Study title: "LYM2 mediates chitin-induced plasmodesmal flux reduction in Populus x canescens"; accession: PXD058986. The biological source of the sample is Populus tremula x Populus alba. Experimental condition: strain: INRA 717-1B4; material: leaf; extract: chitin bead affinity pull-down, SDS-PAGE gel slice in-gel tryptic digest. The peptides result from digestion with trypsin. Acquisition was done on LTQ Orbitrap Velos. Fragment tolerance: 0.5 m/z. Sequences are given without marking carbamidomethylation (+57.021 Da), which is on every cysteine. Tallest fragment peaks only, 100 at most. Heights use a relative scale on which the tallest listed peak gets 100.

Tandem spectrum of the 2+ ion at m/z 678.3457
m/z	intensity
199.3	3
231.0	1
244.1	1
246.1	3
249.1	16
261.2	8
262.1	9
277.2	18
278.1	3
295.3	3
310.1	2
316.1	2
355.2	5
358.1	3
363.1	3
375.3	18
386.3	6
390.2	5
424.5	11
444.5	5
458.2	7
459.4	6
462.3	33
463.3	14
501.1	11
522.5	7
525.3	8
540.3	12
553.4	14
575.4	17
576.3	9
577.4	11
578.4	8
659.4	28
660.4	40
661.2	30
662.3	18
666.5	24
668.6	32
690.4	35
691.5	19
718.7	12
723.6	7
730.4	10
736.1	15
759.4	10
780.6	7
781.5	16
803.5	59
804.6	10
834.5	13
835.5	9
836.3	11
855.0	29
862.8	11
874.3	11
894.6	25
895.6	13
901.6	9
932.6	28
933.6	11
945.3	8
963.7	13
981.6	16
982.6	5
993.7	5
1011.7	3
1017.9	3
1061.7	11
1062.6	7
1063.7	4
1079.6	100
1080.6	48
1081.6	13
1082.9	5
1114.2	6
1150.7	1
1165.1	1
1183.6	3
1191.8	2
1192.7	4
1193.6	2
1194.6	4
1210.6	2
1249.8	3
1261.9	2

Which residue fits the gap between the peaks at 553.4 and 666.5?
Between the peaks lies a gap of 113.1, matching leucine or isoleucine (L/I), for which the residue mass is 113.1.

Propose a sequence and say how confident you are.
* YLFELDLSNNK (0.99)

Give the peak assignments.
261.2 (y2), 375.3 (y3), 462.3 (y4), 575.4 (y5), 690.4 (y6), 803.5 (y7), 932.6 (y8), 1079.6 (y9), 540.3 (y9 2+), 1192.7 (y10), 277.2 (b2), 553.4 (b4), 666.5 (b5), 781.5 (b6), 894.6 (b7), 981.6 (b8), 444.5 (y4-H2O), 963.7 (b8-H2O), 249.1 (a2), 525.3 (a4), 691.5 (y6 M+1), 804.6 (y7 M+1), 895.6 (b7 M+1), 933.6 (y8 M+1), 982.6 (b8 M+1), 1080.6 (y9 M+1), 1193.6 (y10 M+1)

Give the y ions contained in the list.
y2, y3, y4, y5, y6, y7, y8, y9 and y10.

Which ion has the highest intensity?
m/z 1079.6 = y9; the last 9 residues (FELDLSNNK), charge 1+.